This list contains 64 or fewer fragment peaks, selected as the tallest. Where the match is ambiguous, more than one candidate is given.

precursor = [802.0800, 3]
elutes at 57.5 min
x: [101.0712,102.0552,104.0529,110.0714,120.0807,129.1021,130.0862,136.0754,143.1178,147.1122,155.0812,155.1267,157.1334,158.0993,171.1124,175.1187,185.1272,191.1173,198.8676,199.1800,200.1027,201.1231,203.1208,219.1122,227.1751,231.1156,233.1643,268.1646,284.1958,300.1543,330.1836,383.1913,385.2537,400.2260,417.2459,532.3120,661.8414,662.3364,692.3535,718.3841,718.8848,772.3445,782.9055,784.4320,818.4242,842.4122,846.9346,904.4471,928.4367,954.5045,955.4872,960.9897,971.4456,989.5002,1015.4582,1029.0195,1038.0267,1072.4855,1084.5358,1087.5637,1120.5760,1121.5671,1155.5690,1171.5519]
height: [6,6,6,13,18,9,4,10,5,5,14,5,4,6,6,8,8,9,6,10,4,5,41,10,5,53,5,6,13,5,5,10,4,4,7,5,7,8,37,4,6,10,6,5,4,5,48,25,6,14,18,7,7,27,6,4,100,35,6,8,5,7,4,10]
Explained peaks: 175.1187 [y1], 385.2537 [y3], 954.5045 [y8], 661.8414 [y11++], 718.3841 [y12++], 782.9055 [y13++], 818.4242 [y14++], 846.9346 [y15++], 904.4471 [y16++], 960.9897 [y17++], 989.5002 [y18++], 1038.0267 [y19++], 692.3535 [y19+++], 1087.5637 [y20++], 231.1156 [b2], 330.1836 [b3], 1029.0195 [y19-H2O++], 203.1208 [a2], 143.1178 [int(GL-CO)], 155.0812 [int(PG)], 171.1124 [int(GL)], 268.1646 [int(PGL)], 383.1913 [int(PGLD)], 101.0712 [imm Q], 102.0552 [imm E], 104.0529 [imm M], 718.8848 [y12++ iso1]
Putative peptide: MVVPGLDGAQ(deam)IPRDPSQQELPR
Match probability: 0.65
Other contenders: MVVPGLDGAQIPRDPSQQ(deam)ELPR [0.20]; MVVPGLDGAQIPRDPSQ(deam)QELPR [0.15]
The peaks do not settle the modification site.
Protein: Fatty acid synthase (FASN, P49327)
Residues: 1159-1180

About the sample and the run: The biological source of the sample is Homo sapiens. The sample: strain: HEK293; material: cells; extract: total proteome; method: SILAC labelling; fraction: 01. Peptides were generated by digestion with trypsin. Peptides were fragmented with HCD.